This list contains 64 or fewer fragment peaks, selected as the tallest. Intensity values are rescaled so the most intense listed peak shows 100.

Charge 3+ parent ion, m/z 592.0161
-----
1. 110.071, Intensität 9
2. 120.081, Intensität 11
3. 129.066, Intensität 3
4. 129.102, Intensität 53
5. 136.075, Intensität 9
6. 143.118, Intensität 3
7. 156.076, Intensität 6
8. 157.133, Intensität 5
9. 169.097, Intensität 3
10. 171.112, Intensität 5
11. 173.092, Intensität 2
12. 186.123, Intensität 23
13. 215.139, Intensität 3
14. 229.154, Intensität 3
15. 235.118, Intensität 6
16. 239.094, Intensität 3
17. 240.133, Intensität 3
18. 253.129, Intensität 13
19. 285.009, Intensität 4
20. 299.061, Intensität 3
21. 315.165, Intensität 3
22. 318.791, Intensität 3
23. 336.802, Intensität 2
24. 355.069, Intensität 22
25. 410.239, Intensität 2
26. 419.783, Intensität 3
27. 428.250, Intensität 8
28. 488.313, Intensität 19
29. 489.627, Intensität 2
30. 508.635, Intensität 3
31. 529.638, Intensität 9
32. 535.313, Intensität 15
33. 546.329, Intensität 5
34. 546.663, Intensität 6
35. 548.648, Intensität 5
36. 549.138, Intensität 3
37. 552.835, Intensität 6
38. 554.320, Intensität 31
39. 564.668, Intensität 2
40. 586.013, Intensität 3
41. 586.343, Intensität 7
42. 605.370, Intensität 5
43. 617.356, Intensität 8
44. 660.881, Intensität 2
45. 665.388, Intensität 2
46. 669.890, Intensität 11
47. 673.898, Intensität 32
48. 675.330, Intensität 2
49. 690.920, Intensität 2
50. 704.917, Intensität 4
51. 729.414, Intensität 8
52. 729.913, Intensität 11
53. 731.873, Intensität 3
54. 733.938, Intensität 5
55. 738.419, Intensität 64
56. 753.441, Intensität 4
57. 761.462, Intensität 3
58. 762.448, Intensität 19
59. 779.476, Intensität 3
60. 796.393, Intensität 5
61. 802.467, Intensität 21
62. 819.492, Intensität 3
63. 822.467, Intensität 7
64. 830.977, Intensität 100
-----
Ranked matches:
- IGKELEELRARLLPH: 99%
Formula: C79H136N24O22
Calculated monoisotopic mass: 1773.0261 Da
Matched intensity: 64%
Backbone bonds with an ion: 10 of 14
Explained peaks:
- 110.07: imm(H)
- 143.12: a2
- 156.08: y1
- 171.11: b2
- 186.12: int GK
- 235.12: y2-H2O
- 253.13: y2
- 315.17: int GKE
- 410.24: b4-H2O
- 428.25: b4
- 488.31: y8^2
- 535.31: y13^3
- 552.84: y9^2
- 554.32: y14^3
- 586.01: p-H2O^3
- 586.34: p-NH3^3
- 617.36: y10^2
- 665.39: y11-NH3^2
- 673.90: y11^2
- 704.92: b12^2
- 729.41: y12-H2O^2
- 729.91: y12-H2O^2 isotope
- 738.42: y12^2
- 761.46: b13^2
- 802.47: y13^2
- 822.47: y14-NH3^2
- 830.98: y14^2

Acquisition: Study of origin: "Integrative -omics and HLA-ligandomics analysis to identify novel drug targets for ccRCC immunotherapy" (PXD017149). The specimen is from Homo sapiens. HLA class I (W6/32) and class II (Tü39, L243) peptide complexes immunoaffinity purified from tissue; peptides analysed by reversed-phase nanoLC-MS/MS on LTQ Orbitrap, five technical replicates per sample; Proteome Discoverer search, unspecific cleavage, 5% FDR. Sample details: material: tumor tissue; clinical group: clear cell renal cell carcinoma; extract: HLA class II peptides (Tü39 and L243 immunoprecipitation). A protease was not used on the sample before the peptides were measured. Instrument: LTQ Orbitrap (fragmentation by HCD).